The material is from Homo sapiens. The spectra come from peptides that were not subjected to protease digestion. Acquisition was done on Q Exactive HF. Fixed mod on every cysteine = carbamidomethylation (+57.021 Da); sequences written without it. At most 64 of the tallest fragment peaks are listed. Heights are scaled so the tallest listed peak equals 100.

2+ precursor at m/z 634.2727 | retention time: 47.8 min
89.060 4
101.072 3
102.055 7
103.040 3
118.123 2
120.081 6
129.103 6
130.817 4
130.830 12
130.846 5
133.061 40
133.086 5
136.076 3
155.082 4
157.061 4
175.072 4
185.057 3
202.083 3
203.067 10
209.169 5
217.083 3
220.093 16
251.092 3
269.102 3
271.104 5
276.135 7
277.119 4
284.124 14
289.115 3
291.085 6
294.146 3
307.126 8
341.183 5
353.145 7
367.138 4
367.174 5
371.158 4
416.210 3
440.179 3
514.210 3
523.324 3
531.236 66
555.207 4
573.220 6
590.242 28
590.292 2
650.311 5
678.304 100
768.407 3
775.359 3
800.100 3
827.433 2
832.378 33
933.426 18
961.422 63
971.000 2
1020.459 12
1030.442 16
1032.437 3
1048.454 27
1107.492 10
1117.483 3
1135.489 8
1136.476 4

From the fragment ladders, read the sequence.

In neutral form, the 2+ precursor at m/z 634.2727 has a mass of 1266.531 Da.

y series read C-terminus first; origin at water plus a proton (19.018):
y1 133.061: +114.043 = N
y2 220.093: +87.032 = S
y3 307.126: +87.033 = S
y? 590.242: +283.116 = a gap, perhaps P + W
The whole peptide (MH+) lies 677.30 above the last y ion, matching residues left unassigned

b ladder, starting at 1.007 for a proton, read from the N-terminus:
b? 416.210: +415.203 = residues left unassigned
b? 531.236: +115.026 = D
b? 678.304: +147.068 = F
b? 775.359: +97.055 = P
b? 832.378: +57.019 = G
b? 961.422: +129.044 = E
b? 1048.454: +87.032 = S
b? 1135.489: +87.035 = S
Last b ion to whole peptide (MH+, less water): 114.04 = N

Sequence with mass gaps: (415.203 Da)DFPGESSN.

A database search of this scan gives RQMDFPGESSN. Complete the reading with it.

Gap 415.203 -> RQM (415.200)
The peptide's calculated mass is 1266.530 Da.

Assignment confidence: 99%
Peaks accounted for: 678.30 b5, 531.24 b4, 961.42 b8, 133.06 y1, 832.38 b7, 590.24 y6, 1048.45 b9, 933.43 a8, 220.09 y2, 1030.44 b9-H2O, 284.12 int(PGE), 1020.46 a9, 203.07 y2-NH3, 1107.49 a10, 307.13 y3, 1135.49 b10, 102.06 imm. E, 120.08 imm. F, 573.22 y6-NH3, 650.31 a5, 155.08 int(PG), 371.16 int(PGES), 157.06 int(SS-H2O), 175.07 int(SS), 289.12 y3-H2O, 1117.48 b10-H2O, 416.21 b3, 202.08 y2-H2O, 514.21 b4-NH3, 217.08 int(ES), 775.36 b6, 101.07 imm. Q